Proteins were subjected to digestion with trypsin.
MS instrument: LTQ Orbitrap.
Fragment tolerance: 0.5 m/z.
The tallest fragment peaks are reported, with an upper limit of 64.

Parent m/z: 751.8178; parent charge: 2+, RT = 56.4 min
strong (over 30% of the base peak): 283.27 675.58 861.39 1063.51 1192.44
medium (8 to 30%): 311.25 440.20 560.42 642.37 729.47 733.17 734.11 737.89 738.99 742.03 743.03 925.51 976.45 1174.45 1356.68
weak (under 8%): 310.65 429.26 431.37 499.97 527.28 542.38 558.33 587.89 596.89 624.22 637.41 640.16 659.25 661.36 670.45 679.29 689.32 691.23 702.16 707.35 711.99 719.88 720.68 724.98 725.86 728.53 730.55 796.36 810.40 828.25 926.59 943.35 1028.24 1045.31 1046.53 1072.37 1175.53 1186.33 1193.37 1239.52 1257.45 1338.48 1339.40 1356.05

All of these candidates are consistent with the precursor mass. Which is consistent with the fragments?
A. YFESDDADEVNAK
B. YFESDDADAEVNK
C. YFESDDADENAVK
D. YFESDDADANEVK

The answer is YFESDDADENAVK, option C. Matching the b and y ions to the spectrum gives 18 for A, 17 for B, 20 for C and 18 for D.

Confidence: 99%
Fragment annotation: 1192.44 y11; 1063.51 y10; 283.27 a2; 861.39 y8; 675.58 y6; 976.45 y9; 1174.45 y11-H2O; 311.25 b2; 560.42 y5; 642.37 b5; 1356.68 b12; 440.20 b3; 925.51 b8-H2O; 729.47 y7-NH3 or a6; 596.89 y11(2+); 943.35 b8; 431.37 y4; 670.45 y12(2+); 1338.48 b12-H2O; 1257.45 b11; 810.40 b7-H2O; 1339.40 b12-H2O isotope; 1072.37 b9; 624.22 b5-H2O; 828.25 b7; 1186.33 b10; 1239.52 b11-H2O; 728.53 y7-H2O; 926.59 b8-H2O isotope; 542.38 y5-H2O; 527.28 b4; 1193.37 y11 isotope